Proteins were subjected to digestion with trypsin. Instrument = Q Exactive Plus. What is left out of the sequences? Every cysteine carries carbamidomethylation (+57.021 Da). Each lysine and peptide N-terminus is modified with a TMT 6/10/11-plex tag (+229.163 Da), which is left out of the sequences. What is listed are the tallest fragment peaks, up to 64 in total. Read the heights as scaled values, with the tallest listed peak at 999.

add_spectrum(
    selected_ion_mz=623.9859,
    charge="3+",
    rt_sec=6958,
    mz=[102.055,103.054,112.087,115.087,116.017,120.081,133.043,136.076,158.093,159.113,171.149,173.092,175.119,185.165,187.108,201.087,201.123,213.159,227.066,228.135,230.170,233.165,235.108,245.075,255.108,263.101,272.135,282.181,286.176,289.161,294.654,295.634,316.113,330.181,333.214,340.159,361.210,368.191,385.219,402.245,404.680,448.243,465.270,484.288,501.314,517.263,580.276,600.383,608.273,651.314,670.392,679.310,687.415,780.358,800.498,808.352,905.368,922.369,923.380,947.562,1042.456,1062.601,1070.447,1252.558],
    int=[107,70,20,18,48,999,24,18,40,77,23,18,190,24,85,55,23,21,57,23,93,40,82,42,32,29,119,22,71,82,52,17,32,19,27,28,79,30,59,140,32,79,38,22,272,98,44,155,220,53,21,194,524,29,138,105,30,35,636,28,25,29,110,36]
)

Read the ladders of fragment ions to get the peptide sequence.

The neutral mass of the precursor (m/z 623.9859, 3+) is 1868.936 Da.

y-ion series, C-terminus onward, starting at 19.018 (water plus a proton):
y1 175.119: +156.101 = R
y2 289.161: +114.042 = N
y3 402.245: +113.084 = L/I
y4 501.314: +99.069 = V
y5 600.383: +99.069 = V
y6 687.415: +87.032 = S
y7 800.498: +113.083 = L/I
y8 947.562: +147.064 = F
y9 1062.601: +115.039 = D
Mass difference, last y ion to MH+: 807.34 = residues left unassigned

From a start of one proton (1.007), the b ions read from the N-terminal end:
b1 361.210: +360.203 = M with the terminal +229.16
b2 448.243: +87.033 = S
b3 608.273: +160.030 = C(+57.02)
b4 679.310: +71.037 = A
b5 808.352: +129.042 = E
b6 923.380: +115.028 = D
b7 1070.447: +147.067 = F

The matching peptide is MSCAEDFLSVVLNR; 1868.933 Da is its calculated mass. Telling L from I takes more than these masses.

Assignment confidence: 0.99
Assignments:
imm. F: 120.081
b6: 923.380
y6: 687.415
y4: 501.314
b3: 608.273
b4: 679.310
y1: 175.119
y5: 600.383
y3: 402.245
y7: 800.498
y2-NH3: 272.135
b7: 1070.447
imm. E: 102.055
b5: 808.352
whole tag: 230.170
internal SV: 187.108
internal DF-CO: 235.108
y2: 289.161
b1: 361.210
b2: 448.243
internal SV-CO: 159.113
internal SVV: 286.176
y3-NH3: 385.219
internal ED-H2O: 227.066
internal AE: 201.087
a4: 651.314
a3: 580.276
internal ED: 245.075
y1-NH3: 158.093
b9-H2O: 1252.558
internal AED: 316.113
b6-H2O: 905.368
a5: 780.358
y9: 1062.601
internal DF: 263.101
y8: 947.562
a1: 333.214
a7: 1042.456
internal VL-CO: 185.165
imm. C(cam): 133.043
internal LN: 228.135
internal LS: 201.123
y4-NH3: 484.288
internal VL: 213.159
y6-NH3: 670.392
imm. R-NH3: 112.087
internal AE-CO: 173.092